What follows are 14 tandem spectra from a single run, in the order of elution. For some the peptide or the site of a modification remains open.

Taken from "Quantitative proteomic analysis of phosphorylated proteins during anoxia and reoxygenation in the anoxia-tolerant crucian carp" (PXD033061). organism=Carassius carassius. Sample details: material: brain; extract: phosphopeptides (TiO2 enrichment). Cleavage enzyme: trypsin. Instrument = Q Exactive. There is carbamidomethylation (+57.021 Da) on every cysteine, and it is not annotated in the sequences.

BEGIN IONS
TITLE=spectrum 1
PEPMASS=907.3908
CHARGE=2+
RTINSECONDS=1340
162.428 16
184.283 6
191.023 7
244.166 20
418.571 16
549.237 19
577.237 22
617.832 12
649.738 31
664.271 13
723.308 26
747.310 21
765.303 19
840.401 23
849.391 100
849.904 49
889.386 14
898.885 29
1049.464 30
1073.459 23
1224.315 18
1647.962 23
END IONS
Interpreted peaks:
m/z 244.166: y(2)
m/z 577.237: b(6)
m/z 664.271: b(7)
m/z 723.308: y(6)
m/z 747.310: b(8)-H2O
m/z 898.885: precursor-NH3^2
m/z 1049.464: y(10)
m/z 1073.459: b(12)-H2O
Sequences that fit:
  [-17.0265]-QPSSGHSTPAGTPQSS[+79.9663]PK | fair, 65%
  [-17.0265]-QPSSGHSTPAGTPQS[+79.9663]SPK | speculative, 15%
  [-17.0265]-QPSSGHSTPAGT[+79.9663]PQSSPK | speculative, 10%
Same sequence; the site is what is uncertain.

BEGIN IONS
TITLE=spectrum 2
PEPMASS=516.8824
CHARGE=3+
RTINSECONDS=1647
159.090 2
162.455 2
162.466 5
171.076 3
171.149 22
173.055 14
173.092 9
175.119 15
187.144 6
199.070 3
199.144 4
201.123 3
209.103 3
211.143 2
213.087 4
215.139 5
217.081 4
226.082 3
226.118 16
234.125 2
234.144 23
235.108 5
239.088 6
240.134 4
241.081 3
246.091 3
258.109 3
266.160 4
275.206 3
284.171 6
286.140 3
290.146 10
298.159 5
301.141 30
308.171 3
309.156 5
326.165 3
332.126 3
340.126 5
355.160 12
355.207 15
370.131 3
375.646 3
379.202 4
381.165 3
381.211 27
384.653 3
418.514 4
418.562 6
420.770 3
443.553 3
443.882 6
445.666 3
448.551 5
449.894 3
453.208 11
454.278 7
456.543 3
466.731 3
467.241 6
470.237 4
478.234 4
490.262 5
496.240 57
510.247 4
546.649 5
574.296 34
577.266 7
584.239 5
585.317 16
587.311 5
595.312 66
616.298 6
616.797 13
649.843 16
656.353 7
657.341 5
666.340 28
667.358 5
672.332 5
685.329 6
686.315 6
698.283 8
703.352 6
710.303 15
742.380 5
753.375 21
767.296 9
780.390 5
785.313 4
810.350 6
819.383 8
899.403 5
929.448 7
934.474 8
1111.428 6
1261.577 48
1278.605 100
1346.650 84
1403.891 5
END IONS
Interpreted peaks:
m/z 173.055: b(2)
m/z 234.144: y(2)
m/z 286.140: internal-AVD
m/z 298.159: y(5)^2
m/z 381.211: y(3)
m/z 478.234: y(4)-H2O
m/z 496.240: y(4)
m/z 584.239: b(6)-H3PO4
m/z 595.312: y(5)
m/z 666.340: y(6)
m/z 698.283: b(7)-H3PO4
m/z 753.375: y(7)
m/z 785.313: b(8)-H3PO4
m/z 1278.605: y(12)-H3PO4
Sequences that fit:
  GDGS[+79.9663]RENSAVDFSK | firm, 99%
Modified residues: phosphorylation on S4 | Precursor error: +0.0 ppm | Stretches of unproven order: G1-D2, G3-N7, S13-K14

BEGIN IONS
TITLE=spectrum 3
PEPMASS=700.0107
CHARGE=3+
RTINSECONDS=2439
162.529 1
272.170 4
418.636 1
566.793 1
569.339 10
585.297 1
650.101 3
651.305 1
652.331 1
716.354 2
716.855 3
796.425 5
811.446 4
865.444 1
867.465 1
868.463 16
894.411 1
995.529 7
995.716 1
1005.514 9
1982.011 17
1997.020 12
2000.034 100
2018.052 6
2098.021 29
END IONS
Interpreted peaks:
m/z 272.170: y(2)
m/z 566.793: b(10)-H3PO4^2
m/z 569.339: y(5)
m/z 652.331: b(12)-H3PO4^2
m/z 716.354: b(13)-H3PO4^2
m/z 796.425: b(7)-H3PO4
m/z 811.446: y(7)
m/z 867.465: b(8)-H3PO4
m/z 868.463: y(8)
m/z 894.411: b(7)
m/z 995.529: b(9)-H3PO4
m/z 1005.514: y(9)
m/z 2098.021: precursor
Sequences that fit:
  RQLS[+79.9663]LTDAQHGNQPTVPR | tentative, 60%
  RQLSLT[+79.9663]DAQHGNQPTVPR | speculative, 25%
Same sequence; the site is what is uncertain.

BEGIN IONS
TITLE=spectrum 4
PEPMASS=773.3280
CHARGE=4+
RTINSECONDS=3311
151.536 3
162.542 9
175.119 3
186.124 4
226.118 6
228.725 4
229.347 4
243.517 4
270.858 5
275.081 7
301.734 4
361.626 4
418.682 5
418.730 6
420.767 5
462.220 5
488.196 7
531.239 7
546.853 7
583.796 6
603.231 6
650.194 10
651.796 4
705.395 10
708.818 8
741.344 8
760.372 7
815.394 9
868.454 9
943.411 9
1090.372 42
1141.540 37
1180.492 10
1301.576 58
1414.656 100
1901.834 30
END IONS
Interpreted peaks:
m/z 175.119: y(1)
m/z 226.118: b(2)-H2O
m/z 275.081: internal-NC
m/z 488.196: b(4)
m/z 603.231: b(5)
m/z 705.395: y(6)
m/z 868.454: y(7)
m/z 1090.372: b(10)
m/z 1141.540: y(10)
m/z 1301.576: y(11)
m/z 1414.656: y(12)
m/z 1901.834: y(16)
Sequences that fit:
  DKDEDGGEEDVNCNVICGSEYTAETKR | good, 90%
Modified residues: only the fixed ones | Precursor error: +0.1 ppm | Stretches of unproven order: D1-E4, G6-D10, N12-V15, G18-E20, T22-K26

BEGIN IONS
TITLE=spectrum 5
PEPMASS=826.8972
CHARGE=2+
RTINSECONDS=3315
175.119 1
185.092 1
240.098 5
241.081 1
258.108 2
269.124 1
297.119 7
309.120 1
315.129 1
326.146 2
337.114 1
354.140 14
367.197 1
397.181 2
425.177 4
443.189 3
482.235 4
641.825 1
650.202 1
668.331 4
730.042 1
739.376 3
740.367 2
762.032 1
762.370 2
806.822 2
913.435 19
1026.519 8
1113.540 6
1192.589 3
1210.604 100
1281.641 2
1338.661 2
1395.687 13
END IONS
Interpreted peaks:
m/z 175.119: y(1)
m/z 240.098: b(2)-H2O
m/z 241.081: b(2)-NH3
m/z 258.108: b(2)
m/z 297.119: b(3)-H2O
m/z 315.129: b(3)
m/z 425.177: b(4)-H2O
m/z 443.189: b(4)
m/z 762.370: y(14)^2
m/z 1192.589: y(11)-H2O
m/z 1210.604: y(11)
m/z 1338.661: y(12)
m/z 1395.687: y(13)
Sequences that fit:
  EQGQVAVFDSTNTTR | good, 90%
Modified residues: none | Precursor error: -0.2 ppm | Stretches of unproven order: V5-T14

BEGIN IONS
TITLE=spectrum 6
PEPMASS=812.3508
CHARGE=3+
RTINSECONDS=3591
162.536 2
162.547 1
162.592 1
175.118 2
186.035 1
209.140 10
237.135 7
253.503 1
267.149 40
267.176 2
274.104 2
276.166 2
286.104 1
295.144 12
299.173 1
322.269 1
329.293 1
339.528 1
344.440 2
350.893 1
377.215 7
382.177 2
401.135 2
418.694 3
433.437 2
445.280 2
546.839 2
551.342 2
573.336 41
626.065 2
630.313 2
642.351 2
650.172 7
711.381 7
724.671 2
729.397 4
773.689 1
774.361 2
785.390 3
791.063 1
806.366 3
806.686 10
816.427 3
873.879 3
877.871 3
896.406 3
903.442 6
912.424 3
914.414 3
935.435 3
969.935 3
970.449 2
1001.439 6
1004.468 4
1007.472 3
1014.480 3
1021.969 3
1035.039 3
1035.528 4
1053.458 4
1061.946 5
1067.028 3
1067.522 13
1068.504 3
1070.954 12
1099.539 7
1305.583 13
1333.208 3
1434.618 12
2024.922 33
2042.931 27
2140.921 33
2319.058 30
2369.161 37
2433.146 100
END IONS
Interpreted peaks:
m/z 175.118: y(1)
m/z 267.149: a(2)
m/z 274.104: internal-SDA
m/z 276.166: y(2)
m/z 295.144: b(2)
m/z 377.215: y(3)
m/z 382.177: b(3)
m/z 573.336: y(5)
m/z 642.351: y(6)-H3PO4
m/z 729.397: y(7)-H3PO4
m/z 806.686: precursor-NH3^3
m/z 816.427: y(8)-H3PO4
m/z 877.871: y(15)^2
m/z 903.442: y(9)-H3PO4
m/z 914.414: y(8)
m/z 969.935: y(17)^2
m/z 1001.439: y(9)
m/z 1021.969: y(19)-H3PO4^2
m/z 1061.946: y(19)-H2O^2
m/z 1070.954: y(19)^2
m/z 1305.583: b(11)
m/z 1434.618: b(12)
m/z 2042.931: y(19)-H3PO4
m/z 2140.921: y(19)
Sequences that fit:
  FFSDALKDHEDESSSS[+79.9663]PVTTR | good, 90%
  FFSDALKDHEDESSS[+79.9663]SPVTTR | speculative, 5%
Same sequence; the site is what is uncertain.
Modified residues: phosphorylation on S16 | Precursor error: -0.8 ppm | Stretches of unproven order: A5-L6, K7-D11, S14-S16, P17-V18

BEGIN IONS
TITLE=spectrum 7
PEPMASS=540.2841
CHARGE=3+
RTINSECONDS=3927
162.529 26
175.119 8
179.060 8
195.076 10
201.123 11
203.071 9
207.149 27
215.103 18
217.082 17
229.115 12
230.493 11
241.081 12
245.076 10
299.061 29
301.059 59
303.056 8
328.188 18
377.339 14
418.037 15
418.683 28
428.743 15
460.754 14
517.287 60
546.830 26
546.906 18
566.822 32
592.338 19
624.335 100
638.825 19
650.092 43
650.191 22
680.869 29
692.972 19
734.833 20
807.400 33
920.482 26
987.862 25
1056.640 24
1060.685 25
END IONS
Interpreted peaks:
m/z 241.081: b(2)-H2O
m/z 328.188: internal-LDV
m/z 517.287: y(8)^2
m/z 566.822: y(9)^2
m/z 592.338: y(10)-CH4SO^2
m/z 624.335: y(10)^2
m/z 807.400: y(6)
m/z 920.482: y(7)
Sequences that fit:
  EELDVLIQEQM[+15.9949]KK | firm, 99%
Modified residues: oxidation on M11 | Precursor error: +1.3 ppm | Stretches of unproven order: E1-L3, Q8-K13

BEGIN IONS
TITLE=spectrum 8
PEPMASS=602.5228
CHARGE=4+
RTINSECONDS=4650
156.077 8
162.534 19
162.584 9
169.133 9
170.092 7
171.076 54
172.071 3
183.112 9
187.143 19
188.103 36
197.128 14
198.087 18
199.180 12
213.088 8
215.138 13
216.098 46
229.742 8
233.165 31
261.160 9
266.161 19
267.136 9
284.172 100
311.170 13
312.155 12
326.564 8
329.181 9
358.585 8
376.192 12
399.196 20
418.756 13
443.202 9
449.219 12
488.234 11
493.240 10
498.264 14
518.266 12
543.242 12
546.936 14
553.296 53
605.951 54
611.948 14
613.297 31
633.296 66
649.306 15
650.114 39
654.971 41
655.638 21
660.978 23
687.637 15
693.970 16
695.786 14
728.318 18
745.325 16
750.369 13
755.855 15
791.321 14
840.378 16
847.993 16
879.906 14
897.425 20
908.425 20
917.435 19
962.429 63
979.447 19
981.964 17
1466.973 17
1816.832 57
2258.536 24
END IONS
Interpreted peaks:
m/z 188.103: a(2)
m/z 198.087: b(2)-H2O
m/z 216.098: b(2)
m/z 266.161: y(2)-H2O
m/z 284.172: y(2)
m/z 311.170: b(3)-H2O
m/z 312.155: b(3)-NH3
m/z 329.181: b(3)
m/z 399.196: y(3)
m/z 443.202: internal-GTFH
m/z 498.264: y(4)
m/z 613.297: y(5)
m/z 695.786: y(12)^2
m/z 728.318: y(6)
m/z 745.325: y(13)^2
m/z 840.378: b(15)^2
m/z 917.435: y(17)-H3PO4^2
Sequences that fit:
  NTLFGTFHVAHS[+79.9663]SSLDDVDHK | tentative, 40%
  NTLFGTFHVAHSS[+79.9663]SLDDVDHK | speculative, 30%
  NTLFGTFHVAHSSS[+79.9663]LDDVDHK | speculative, 25%
Same sequence; the site is what is uncertain.

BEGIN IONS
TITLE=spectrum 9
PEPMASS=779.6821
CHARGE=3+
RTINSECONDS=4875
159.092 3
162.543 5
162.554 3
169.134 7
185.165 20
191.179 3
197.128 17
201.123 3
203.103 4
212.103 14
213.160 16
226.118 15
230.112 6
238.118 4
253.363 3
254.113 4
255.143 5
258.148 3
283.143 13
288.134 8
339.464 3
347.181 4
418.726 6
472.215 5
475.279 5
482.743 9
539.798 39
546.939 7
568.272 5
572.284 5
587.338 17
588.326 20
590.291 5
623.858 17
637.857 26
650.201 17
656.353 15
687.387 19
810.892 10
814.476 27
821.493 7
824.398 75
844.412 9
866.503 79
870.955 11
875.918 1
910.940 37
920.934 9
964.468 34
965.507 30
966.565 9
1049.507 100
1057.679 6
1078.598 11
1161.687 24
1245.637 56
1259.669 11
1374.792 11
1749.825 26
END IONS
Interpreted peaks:
m/z 203.103: b(2)
m/z 347.181: y(3)-H2O
m/z 810.892: y(15)^2
m/z 824.398: y(8)
m/z 910.940: y(17)^2
m/z 1049.507: y(10)
m/z 1245.637: y(12)
m/z 1749.825: y(16)
Sequences that fit:
  TTS[+79.9663]FAESCKPVPQPSAFGSMK | fair, 80%

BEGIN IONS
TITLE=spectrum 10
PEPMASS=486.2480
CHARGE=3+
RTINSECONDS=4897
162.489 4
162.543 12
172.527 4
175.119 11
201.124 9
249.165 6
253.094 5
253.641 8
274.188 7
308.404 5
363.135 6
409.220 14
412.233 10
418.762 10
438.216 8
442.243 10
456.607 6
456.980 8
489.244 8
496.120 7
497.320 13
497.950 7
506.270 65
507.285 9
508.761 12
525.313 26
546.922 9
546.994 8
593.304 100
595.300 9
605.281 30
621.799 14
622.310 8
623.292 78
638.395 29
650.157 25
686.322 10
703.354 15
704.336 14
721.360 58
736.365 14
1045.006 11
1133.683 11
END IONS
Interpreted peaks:
m/z 175.119: y(1)
m/z 201.124: internal-SL
m/z 253.641: y(4)^2
m/z 409.220: y(3)
m/z 412.233: b(4)-H3PO4
m/z 489.244: y(4)-NH3
m/z 506.270: y(4)
m/z 525.313: b(5)-H3PO4
m/z 593.304: y(5)
m/z 595.300: a(5)
m/z 605.281: b(5)-H2O
m/z 623.292: b(5)
m/z 638.395: b(6)-H3PO4
m/z 703.354: y(6)-H2O
m/z 704.336: y(6)-NH3
m/z 721.360: y(6)
m/z 736.365: b(6)
Sequences that fit:
  RVS[+79.9663]SLLQSPSFR | good, 85%
  RVSS[+79.9663]LLQSPSFR | speculative, 10%
Same sequence; the site is what is uncertain.
Modified residues: phosphorylation on S3 | Precursor error: -0.9 ppm | Stretches of unproven order: R1-L5, S10-F11

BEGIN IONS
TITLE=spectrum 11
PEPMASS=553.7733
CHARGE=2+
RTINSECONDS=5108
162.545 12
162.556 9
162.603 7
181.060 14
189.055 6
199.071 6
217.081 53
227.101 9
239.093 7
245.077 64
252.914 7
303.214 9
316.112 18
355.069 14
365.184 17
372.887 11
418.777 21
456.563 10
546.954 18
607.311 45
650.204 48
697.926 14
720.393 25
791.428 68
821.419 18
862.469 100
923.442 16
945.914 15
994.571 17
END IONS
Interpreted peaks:
m/z 217.081: a(2)
m/z 245.077: b(2)
m/z 316.112: b(3)
m/z 365.184: y(3)
m/z 607.311: y(5)
m/z 720.393: y(6)
m/z 791.428: y(7)
m/z 862.469: y(8)
Sequences that fit:
  DEAALLESMK | firm, 99%
Modified residues: none | Precursor error: -0.4 ppm | Stretches of unproven order: D1-E2, L6-E7, S8-K10

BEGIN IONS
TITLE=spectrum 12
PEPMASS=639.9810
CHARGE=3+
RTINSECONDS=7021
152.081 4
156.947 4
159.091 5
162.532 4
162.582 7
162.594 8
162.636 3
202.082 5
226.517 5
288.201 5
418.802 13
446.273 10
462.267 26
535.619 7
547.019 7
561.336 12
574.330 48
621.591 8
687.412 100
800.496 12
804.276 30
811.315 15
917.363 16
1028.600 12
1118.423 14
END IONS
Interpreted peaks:
m/z 202.082: internal-SN
m/z 288.201: y(2)
m/z 446.273: y(4)
m/z 574.330: y(5)
m/z 687.412: y(6)
m/z 800.496: y(7)
m/z 804.276: b(6)
m/z 917.363: b(7)
m/z 1118.423: b(9)
Sequences that fit:
  RFS[+79.9663]M[+15.9949]EGLSNILQTGIR | good, 90%
Modified residues: phosphorylation on S3 and oxidation on M4 | Precursor error: +1.7 ppm | Stretches of unproven order: R1-G6, S8-N9, T13-G14, I15-R16

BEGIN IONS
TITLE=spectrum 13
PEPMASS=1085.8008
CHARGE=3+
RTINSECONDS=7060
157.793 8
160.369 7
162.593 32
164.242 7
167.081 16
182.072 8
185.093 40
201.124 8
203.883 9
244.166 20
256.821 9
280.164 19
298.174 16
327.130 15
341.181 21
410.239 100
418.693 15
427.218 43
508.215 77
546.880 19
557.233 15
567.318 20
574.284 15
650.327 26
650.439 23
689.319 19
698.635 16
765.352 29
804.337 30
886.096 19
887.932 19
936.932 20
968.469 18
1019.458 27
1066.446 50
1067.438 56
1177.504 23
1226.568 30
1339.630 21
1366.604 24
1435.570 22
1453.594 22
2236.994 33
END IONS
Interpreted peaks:
m/z 167.081: b(2)-H2O
m/z 185.093: b(2)
m/z 201.124: internal-SI
m/z 244.166: y(2)
m/z 280.164: b(3)-H2O
m/z 298.174: b(3)
m/z 410.239: y(4)-H3PO4
m/z 427.218: b(4)
m/z 508.215: y(4)
m/z 557.233: internal-PSWAD
m/z 574.284: b(5)
m/z 689.319: b(6)
m/z 765.352: y(7)
m/z 804.337: b(7)
m/z 968.469: y(10)-H3PO4
m/z 1019.458: b(9)
m/z 1066.446: y(10)
m/z 1226.568: y(12)-H3PO4
m/z 1435.570: y(13)-H2O
m/z 1453.594: y(13)
Sequences that fit:
  PSIEFDDSKPSWADQVEEEGDEGSLPS[+79.9663]PK | good, 90%
Modified residues: phosphorylation on S27 | Precursor error: -0.3 ppm | Stretches of unproven order: P1-S2, S8-K9, P10-V16, G20-E22, G23-L25, P26-S27, P28-K29

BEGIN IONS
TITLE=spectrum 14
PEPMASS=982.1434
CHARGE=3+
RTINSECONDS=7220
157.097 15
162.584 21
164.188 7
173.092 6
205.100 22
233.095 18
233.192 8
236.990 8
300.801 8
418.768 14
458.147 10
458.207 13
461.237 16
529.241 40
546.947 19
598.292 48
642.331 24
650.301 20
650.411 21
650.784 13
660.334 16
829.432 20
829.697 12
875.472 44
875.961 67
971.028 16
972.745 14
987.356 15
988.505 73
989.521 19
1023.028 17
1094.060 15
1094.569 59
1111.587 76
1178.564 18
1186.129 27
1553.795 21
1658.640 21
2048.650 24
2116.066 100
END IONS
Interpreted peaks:
m/z 173.092: internal-AT
m/z 205.100: a(2)
m/z 233.095: b(2)
m/z 458.207: b(5)-H2O
m/z 461.237: y(4)
m/z 529.241: b(6)-H2O
m/z 598.292: y(5)
m/z 642.331: b(7)-H2O
m/z 660.334: b(7)
m/z 875.472: y(16)^2
m/z 988.505: y(18)^2
m/z 1023.028: y(19)-H3PO4^2
m/z 1094.060: y(21)-H3PO4^2
m/z 1094.569: y(10)-NH3
m/z 1111.587: y(10)
m/z 1186.129: y(23)-H3PO4^2
m/z 1553.795: y(14)
m/z 2116.066: y(20)-H3PO4
Sequences that fit:
  TMATAALAAS[+79.9663]PEPVSNLQGPFLVHGEQK | good, 90%
Modified residues: phosphorylation on S10 | Precursor error: -4.0 ppm | Stretches of unproven order: T1-M2, A3-L7, A8-S10, P11-E12, P13-V14, S15-Q18, G19-V23, G25-K28